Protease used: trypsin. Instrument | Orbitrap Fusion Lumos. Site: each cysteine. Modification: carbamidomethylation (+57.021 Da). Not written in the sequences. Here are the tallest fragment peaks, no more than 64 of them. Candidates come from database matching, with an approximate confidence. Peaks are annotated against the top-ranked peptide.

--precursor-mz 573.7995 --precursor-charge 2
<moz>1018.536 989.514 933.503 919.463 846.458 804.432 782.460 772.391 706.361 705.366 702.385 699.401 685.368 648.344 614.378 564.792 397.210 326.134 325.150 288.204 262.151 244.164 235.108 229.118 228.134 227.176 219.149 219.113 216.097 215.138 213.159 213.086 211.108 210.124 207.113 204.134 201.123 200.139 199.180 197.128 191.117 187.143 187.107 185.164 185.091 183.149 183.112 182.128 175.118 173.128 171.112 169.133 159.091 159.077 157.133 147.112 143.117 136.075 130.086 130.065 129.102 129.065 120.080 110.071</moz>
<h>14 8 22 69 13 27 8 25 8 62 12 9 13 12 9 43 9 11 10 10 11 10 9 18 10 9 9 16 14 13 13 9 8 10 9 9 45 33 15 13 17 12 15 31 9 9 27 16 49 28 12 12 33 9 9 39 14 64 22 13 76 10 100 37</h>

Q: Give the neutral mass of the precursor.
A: Neutral mass = 2 × (m/z − 1.00728) = 1145.584 Da.

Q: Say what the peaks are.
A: {"159.091": "immonium W", "175.118": "y1", "200.139": "a2", "210.124": "b2-18", "211.108": "b2-17", "228.134": "b2", "262.151": "y2", "325.150": "b3-18", "326.134": "b3-17", "564.792": "p-18^2", "648.344": "y5", "705.366": "y6", "804.432": "y7", "919.463": "y8", "1018.536": "y9"}

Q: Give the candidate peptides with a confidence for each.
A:
#1 QVDVGSWLSR (99%)

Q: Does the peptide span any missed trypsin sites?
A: Zero missed sites.